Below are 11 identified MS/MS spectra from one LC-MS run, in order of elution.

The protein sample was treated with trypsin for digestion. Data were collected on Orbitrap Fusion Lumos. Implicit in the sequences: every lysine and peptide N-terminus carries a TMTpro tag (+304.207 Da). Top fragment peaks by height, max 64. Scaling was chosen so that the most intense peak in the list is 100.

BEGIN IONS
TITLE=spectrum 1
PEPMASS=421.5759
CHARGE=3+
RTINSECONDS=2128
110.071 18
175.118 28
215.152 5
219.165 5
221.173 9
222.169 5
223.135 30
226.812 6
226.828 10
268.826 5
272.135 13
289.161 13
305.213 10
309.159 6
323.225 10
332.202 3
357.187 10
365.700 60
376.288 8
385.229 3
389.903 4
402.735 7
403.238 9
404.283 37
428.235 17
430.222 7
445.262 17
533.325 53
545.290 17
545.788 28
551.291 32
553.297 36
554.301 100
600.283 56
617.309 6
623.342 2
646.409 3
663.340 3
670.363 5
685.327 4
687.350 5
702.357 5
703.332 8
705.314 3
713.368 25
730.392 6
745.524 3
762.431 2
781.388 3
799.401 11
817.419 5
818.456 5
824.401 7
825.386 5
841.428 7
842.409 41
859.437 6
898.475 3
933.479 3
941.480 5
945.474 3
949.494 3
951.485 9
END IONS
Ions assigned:
175.118  y1 +R
289.161  y2 +N
445.262  y3 +R
223.135  y3²⁺
617.309  y5 +GD
309.159  y5²⁺
730.392  y6 +I
365.700  y6²⁺
859.437  y7 +E
430.222  y7²⁺
404.283  b1 +V
533.325  b2 +E
646.409  b3 +I
818.456  b5 +GD
272.135  y2-NH3
428.235  y3-NH3
600.283  y5-NH3
713.368  y6-NH3
357.187  y6-NH3²⁺
841.428  y7-H2O
842.409  y7-NH3
376.288  a1
305.213  intact tag
Best match: VEIGDRNR - confident
Formula: C46[13C]7H92N16[15N]2O17
Precursor mass error: -0.4 ppm
Observed mass: 1261.706 Da

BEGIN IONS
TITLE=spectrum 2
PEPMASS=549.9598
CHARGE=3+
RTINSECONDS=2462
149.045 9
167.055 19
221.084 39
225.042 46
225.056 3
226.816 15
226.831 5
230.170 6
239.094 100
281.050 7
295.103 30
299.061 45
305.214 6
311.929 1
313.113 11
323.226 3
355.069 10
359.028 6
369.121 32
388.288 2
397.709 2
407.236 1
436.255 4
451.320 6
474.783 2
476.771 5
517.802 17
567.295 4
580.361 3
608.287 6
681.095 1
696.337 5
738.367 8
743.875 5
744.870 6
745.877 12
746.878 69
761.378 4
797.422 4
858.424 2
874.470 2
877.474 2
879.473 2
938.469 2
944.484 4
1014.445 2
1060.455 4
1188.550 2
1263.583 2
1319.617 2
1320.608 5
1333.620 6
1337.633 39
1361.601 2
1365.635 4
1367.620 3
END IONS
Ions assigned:
451.320  y1 +K
580.361  y2 +E
476.771  y5²⁺ +SER
436.255  b1 +M
567.295  b2 +M
696.337  b3 +E
305.214  intact tag
Best match: MMESEREK - fairly confident
Formula: C56[13C]14H120N14[15N]4O22S2
Precursor mass error: -2.5 ppm
Observed mass: 1646.858 Da

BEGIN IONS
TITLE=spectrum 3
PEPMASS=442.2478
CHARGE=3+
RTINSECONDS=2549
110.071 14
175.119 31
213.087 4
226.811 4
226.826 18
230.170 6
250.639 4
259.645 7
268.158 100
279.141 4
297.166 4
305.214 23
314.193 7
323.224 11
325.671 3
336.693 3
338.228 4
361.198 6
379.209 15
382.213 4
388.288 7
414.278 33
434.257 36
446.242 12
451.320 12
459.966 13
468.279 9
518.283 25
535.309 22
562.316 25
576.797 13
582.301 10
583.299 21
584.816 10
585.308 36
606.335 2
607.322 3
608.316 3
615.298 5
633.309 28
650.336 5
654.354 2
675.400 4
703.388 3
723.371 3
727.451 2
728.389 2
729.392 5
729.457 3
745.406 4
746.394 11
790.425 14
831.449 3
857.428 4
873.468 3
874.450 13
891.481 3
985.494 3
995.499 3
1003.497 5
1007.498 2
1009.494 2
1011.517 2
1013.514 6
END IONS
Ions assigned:
175.119  y1 +R
535.309  y4 +GFR
268.158  y4²⁺
650.336  y5 +D
325.671  y5²⁺
382.213  y6²⁺ +L
891.481  y7 +Q
446.242  y7²⁺
434.257  b1 +E
562.316  b2 +Q
675.400  b3 +L
790.425  b4 +D
314.193  y2-NH3
518.283  y4-NH3
259.645  y4-NH3²⁺
633.309  y5-NH3
745.406  y6-H2O
746.394  y6-NH3
873.468  y7-H2O
874.450  y7-NH3
361.198  int. GFR
305.214  intact tag
Best match: EQLDGFRR - confident
Formula: C51[13C]7H94N16[15N]2O17
Precursor mass error: -0.3 ppm
Observed mass: 1323.722 Da

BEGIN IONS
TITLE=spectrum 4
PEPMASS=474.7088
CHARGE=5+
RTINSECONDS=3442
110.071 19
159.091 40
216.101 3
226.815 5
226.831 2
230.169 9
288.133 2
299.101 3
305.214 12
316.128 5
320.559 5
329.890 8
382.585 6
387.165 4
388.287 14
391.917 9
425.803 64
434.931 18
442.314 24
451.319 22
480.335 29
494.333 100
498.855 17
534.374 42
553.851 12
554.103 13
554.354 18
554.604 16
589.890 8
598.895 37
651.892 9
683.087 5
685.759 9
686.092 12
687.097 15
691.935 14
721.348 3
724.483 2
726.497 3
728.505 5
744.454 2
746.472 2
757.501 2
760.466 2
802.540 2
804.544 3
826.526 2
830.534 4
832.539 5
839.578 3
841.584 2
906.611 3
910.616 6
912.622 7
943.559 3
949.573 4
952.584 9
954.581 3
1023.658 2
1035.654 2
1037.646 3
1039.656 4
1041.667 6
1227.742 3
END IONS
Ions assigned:
451.319  y1 +K
442.314  y2²⁺ +K
498.855  y3²⁺ +I
534.374  y4²⁺ +A
598.895  y5²⁺ +E
691.935  y6²⁺ +W
760.466  y7²⁺ +H
425.803  b2²⁺ +LK
494.333  b3²⁺ +H
329.890  b3³⁺
391.917  b4³⁺ +W
651.892  b5²⁺ +E
434.931  b5³⁺
589.890  y5-H2O²⁺
288.133  int. WE-CO
316.128  int. WE
387.165  int. WEA
746.472  int. EAIK
110.071  imm H
159.091  imm W
305.214  intact tag
Best match: LKHWEAIKK - confident
Formula: C87[13C]28H189N19[15N]8O24
Precursor mass error: -1.0 ppm
Observed mass: 2368.508 Da

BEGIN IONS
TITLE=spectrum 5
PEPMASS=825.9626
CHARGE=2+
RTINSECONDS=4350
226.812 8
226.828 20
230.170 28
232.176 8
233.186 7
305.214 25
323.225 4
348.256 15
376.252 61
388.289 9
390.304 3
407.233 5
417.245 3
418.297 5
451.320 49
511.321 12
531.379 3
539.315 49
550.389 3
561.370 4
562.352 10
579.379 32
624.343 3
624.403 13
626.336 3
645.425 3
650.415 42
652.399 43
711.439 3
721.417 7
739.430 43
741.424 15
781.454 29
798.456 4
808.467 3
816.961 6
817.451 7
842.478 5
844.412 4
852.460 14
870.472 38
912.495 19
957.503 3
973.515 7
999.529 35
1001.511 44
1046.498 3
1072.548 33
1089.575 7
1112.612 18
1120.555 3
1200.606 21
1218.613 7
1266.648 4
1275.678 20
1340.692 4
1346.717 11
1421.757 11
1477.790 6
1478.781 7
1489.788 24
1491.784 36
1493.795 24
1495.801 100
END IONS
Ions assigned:
451.320  y1 +K
579.379  y2 +Q
650.415  y3 +A
781.454  y4 +M
912.495  y5 +M
999.529  y6 +S
1112.612  y7 +L
1275.678  y8 +Y
376.252  b1 +A
539.315  b2 +Y
652.399  b3 +L
739.430  b4 +S
870.472  b5 +M
1001.511  b6 +M
1072.548  b7 +A
1200.606  b8 +Q
561.370  y2-H2O
562.352  y2-NH3
721.417  b4-H2O
852.460  b5-H2O
348.256  a1
511.321  a2
624.403  a3
711.439  a4
842.478  a5
973.515  a6
816.961  precursor-H2O²⁺
817.451  precursor-NH3²⁺
305.214  intact tag
Best match: AYLSMMAQK - confident
Formula: C61[13C]14H125N13[15N]4O19S2
Precursor mass error: -1.4 ppm
Observed mass: 1649.911 Da

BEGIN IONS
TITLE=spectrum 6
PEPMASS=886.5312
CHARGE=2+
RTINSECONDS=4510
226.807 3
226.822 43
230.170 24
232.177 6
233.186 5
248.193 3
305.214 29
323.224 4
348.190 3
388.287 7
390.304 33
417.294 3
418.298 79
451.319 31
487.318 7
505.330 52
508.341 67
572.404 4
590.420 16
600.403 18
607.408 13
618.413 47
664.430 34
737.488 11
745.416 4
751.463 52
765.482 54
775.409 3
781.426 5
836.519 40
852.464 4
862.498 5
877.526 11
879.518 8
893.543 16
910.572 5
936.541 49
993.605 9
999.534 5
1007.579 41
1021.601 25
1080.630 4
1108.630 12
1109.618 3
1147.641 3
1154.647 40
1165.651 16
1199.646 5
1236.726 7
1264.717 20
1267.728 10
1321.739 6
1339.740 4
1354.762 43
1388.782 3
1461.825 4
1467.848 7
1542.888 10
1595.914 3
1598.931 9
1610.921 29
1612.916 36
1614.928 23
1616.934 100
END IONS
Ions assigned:
451.319  y1 +K
508.341  y2 +G
607.408  y3 +V
664.430  y4 +G
751.463  y5 +S
879.518  y6 +Q
936.541  y7 +G
1007.579  y8 +A
1154.647  y9 +F
1267.728  y10 +I
1354.762  y11 +S
418.298  b1 +I
505.330  b2 +S
618.413  b3 +I
765.482  b4 +F
836.519  b5 +A
893.543  b6 +G
1021.601  b7 +Q
1108.630  b8 +S
1165.651  b9 +G
1264.717  b10 +V
1321.739  b11 +G
862.498  y6-NH3
487.318  b2-H2O
600.403  b3-H2O
1147.641  b9-H2O
390.304  a1
590.420  a3
737.488  a4
993.605  a7
1080.630  a8
1236.726  a10
877.526  precursor-H2O²⁺
348.190  int. SIF
305.214  intact tag
Best match: ISIFAGQSGVGK - confident
Formula: C68[13C]14H136N16[15N]4O22
Precursor mass error: -0.6 ppm
Observed mass: 1771.048 Da

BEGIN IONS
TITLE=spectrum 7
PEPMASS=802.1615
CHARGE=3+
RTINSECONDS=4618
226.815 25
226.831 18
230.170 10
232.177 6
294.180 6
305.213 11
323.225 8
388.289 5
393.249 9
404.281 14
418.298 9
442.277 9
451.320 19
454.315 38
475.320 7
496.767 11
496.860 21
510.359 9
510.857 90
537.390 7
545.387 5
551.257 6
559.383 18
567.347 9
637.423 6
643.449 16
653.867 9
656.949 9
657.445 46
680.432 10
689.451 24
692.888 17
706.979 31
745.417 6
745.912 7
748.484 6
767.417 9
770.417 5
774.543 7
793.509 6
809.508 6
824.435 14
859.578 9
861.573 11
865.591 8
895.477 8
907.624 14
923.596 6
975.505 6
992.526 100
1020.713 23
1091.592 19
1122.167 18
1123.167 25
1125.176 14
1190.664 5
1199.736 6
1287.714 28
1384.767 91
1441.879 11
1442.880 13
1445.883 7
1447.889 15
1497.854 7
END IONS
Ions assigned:
442.277  y4
767.417  y7 +PNN
824.435  y8 +G
895.477  y9 +A
992.526  y10 +P
496.767  y10²⁺
1091.592  y11 +V
1190.664  y12 +V
1287.714  y13 +P
1384.767  y14 +P
692.888  y14²⁺
1497.854  y15 +L
475.320  b2 +GI
907.624  b3 +K
454.315  b3²⁺
1020.713  b4 +L
510.857  b4²⁺
559.383  b5²⁺ +P
657.445  b7²⁺ +PV
706.979  b8²⁺ +V
975.505  y10-NH3
294.180  int. PPV
393.249  int. PPVV
551.257  int. PAGPNN
643.449  int. KLP
305.213  intact tag
Best match: GIKLPPVVPAGPNNPLGR - confident
Formula: C98[13C]14H188N26[15N]4O27
Precursor mass error: +0.6 ppm
Observed mass: 2403.463 Da

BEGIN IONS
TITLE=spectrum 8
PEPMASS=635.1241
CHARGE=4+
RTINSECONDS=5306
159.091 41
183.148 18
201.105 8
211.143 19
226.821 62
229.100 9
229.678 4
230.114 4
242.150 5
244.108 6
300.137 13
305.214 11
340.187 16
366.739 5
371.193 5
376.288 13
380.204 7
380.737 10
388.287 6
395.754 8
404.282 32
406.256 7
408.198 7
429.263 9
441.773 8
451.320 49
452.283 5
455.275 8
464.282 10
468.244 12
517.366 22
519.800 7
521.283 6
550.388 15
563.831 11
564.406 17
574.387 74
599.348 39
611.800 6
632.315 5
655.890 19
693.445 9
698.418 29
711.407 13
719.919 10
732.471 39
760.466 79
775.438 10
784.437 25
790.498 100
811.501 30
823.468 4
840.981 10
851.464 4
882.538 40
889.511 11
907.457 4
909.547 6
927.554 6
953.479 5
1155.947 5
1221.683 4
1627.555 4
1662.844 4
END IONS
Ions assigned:
451.320  y1 +K
564.406  y2 +L
693.445  y3 +E
790.498  y4 +P
395.754  y4²⁺
927.554  y5 +H
464.282  y5²⁺
563.831  y7²⁺ +AQ
599.348  y8²⁺ +A
655.890  y9²⁺ +L
719.919  y10²⁺ +Q
784.437  y11²⁺ +E
840.981  y12²⁺ +L
889.511  y13²⁺ +P
404.282  b1 +V
517.366  b2 +L
574.387  b3 +G
760.466  b4 +W
909.547  y5-H2O
455.275  y5-H2O²⁺
519.800  y6-NH3²⁺
711.407  y10-NH3²⁺
775.438  y11-H2O²⁺
376.288  a1
732.471  a4
183.148  int. PL-CO
211.143  int. PL
242.150  int. QL
244.108  int. GW
340.187  int. PLE
371.193  int. LEQ
408.198  int. AAQH
468.244  int. PLEQ
159.091  imm W
305.214  intact tag
Best match: VLGWPLEQLAAQHPELK - confident
Formula: C106[13C]14H191N25[15N]4O30
Precursor mass error: +0.4 ppm
Observed mass: 2536.467 Da

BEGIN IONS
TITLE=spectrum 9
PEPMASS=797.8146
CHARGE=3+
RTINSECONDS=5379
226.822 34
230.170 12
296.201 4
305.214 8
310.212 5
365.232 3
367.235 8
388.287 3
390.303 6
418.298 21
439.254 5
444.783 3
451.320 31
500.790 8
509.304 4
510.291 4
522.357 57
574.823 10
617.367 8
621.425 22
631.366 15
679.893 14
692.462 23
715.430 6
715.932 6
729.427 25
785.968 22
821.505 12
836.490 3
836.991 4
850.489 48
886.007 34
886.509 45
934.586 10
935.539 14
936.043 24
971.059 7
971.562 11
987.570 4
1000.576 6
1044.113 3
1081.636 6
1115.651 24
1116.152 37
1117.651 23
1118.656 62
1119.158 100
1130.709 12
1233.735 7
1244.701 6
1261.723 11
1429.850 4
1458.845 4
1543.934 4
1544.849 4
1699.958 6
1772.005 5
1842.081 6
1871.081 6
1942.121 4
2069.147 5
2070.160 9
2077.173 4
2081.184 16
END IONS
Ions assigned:
451.320  y1 +K
522.357  y2 +A
621.425  y3 +V
692.462  y4 +A
821.505  y5 +E
934.586  y6 +L
1130.709  y8 +PV
987.570  y15²⁺
418.298  b1 +I
444.783  b5²⁺
509.304  b6²⁺ +E
574.823  b7²⁺ +M
1261.723  b8 +L
631.366  b8²⁺
679.893  b9²⁺ +P
729.427  b10²⁺ +V
785.968  b11²⁺ +L
1699.958  b12 +E
850.489  b12²⁺
886.007  b13²⁺ +A
935.539  b14²⁺ +V
971.059  b15²⁺ +A
715.430  b4-NH3
1000.576  b6-NH3
500.790  b6-NH3²⁺
1244.701  b8-NH3
390.303  a1
1233.735  a8
310.212  int. LPV
439.254  int. PVLE
510.291  int. PVLEA
305.214  intact tag
886.509  b13²⁺ isotope
936.043  b14²⁺ isotope
971.562  b15²⁺ isotope
Best match: ISNIREMLPVLEAVAK - confident
Formula: C95[13C]14H189N23[15N]4O29S
Precursor mass error: +0.1 ppm
Observed mass: 2390.422 Da

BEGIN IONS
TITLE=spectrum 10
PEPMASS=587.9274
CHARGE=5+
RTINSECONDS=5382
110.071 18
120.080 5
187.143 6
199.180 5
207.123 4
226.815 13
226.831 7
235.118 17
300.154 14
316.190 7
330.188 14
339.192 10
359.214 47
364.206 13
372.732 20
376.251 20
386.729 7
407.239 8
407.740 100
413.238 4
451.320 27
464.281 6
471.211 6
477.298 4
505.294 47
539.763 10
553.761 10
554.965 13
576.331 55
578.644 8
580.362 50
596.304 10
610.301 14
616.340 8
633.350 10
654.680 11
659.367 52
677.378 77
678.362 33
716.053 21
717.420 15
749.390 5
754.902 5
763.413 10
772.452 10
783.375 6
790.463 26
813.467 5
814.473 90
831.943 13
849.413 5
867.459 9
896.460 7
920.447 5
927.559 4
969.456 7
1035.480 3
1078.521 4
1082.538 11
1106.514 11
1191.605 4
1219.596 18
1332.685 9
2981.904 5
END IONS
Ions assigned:
451.320  y1 +K
580.362  y2 +E
717.420  y3 +H
359.214  y3²⁺
814.473  y4 +P
407.740  y4²⁺
927.559  y5 +I
464.281  y5²⁺
763.413  y9²⁺
831.943  y10²⁺ +H
554.965  y10³⁺
867.459  y11²⁺ +A
578.644  y11³⁺
616.340  y12³⁺ +I
654.680  y13³⁺ +D
678.362  y14³⁺ +A
716.053  y15³⁺ +L
376.251  b1 +A
505.294  b2 +E
576.331  b3 +A
677.378  b4 +T
790.463  b5 +I
754.902  y9-NH3²⁺
659.367  b4-H2O
772.452  b5-H2O
477.298  a2
207.123  int. PH-CO
235.118  int. PH
300.154  int. LAD
413.238  int. ILAD
471.211  int. FWH
110.071  imm H
120.080  imm F
Best match: AEATILADIAHQFWHIPHEK - confident
Formula: C124[13C]14H209N31[15N]4O35
Precursor mass error: +0.2 ppm
Observed mass: 2934.601 Da

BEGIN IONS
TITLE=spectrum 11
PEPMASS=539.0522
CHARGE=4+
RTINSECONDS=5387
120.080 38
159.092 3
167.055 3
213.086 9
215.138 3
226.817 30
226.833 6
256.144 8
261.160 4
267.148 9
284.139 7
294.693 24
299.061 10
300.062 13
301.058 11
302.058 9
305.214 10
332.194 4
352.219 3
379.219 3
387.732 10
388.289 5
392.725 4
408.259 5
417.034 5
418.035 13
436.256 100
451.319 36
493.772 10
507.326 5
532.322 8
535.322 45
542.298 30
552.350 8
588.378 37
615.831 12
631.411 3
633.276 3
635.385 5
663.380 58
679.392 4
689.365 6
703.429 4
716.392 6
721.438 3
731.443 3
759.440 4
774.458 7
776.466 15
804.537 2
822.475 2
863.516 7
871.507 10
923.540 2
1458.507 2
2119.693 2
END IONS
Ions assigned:
451.319  y1 +K
588.378  y2 +H
294.693  y2²⁺
774.458  y3 +W
387.732  y3²⁺
871.507  y4 +P
493.772  y5²⁺ +D
542.298  y6²⁺ +P
615.831  y7²⁺ +F
689.365  y8²⁺ +F
436.256  b1 +M
535.322  b2 +V
663.380  b3 +Q
776.466  b4 +L
923.540  b5 +F
379.219  y3-NH3²⁺
759.440  b4-NH3
408.259  a1
507.326  a2
635.385  a3
213.086  int. PD
256.144  int. PW-CO
261.160  int. LF
284.139  int. PW
633.276  int. PDPWH
120.080  imm F
159.092  imm W
305.214  intact tag
Best match: MVQLFFPDPWHK - confident
Formula: C92[13C]14H155N19[15N]4O22S
Precursor mass error: +0.4 ppm
Observed mass: 2152.180 Da